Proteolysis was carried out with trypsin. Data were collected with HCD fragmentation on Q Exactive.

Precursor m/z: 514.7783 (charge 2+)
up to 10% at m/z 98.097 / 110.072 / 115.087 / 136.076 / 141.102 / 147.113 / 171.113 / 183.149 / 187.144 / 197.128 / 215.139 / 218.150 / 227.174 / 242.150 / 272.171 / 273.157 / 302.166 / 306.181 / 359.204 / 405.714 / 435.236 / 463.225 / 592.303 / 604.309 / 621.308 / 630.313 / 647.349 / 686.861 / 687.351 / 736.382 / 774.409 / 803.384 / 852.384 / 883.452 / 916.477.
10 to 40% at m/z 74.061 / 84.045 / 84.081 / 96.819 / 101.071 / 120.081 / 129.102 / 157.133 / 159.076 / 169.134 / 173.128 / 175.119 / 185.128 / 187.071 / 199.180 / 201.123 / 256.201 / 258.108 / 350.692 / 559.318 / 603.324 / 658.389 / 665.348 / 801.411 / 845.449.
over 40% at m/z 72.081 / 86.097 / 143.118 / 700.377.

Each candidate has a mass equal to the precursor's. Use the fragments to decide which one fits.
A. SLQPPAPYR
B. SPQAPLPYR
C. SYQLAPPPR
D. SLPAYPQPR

SLQPPAPYR, labeled A.

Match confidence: very strong
Fragment assignments:
86.10 imm(L/I)
700.38 y6
101.07 imm(Q)
175.12 y1
173.13 a2
350.69 y6++
201.12 b2
84.05 imm(Q-NH3)
603.32 y5
136.08 imm(Y)
302.17 y5++
435.24 y3
Probable co-eluting peptide: DAAVSGGVFAPQQHR [z=3] - b2 187.07, b3 258.11, y5 665.35, y6 736.38, y7 883.45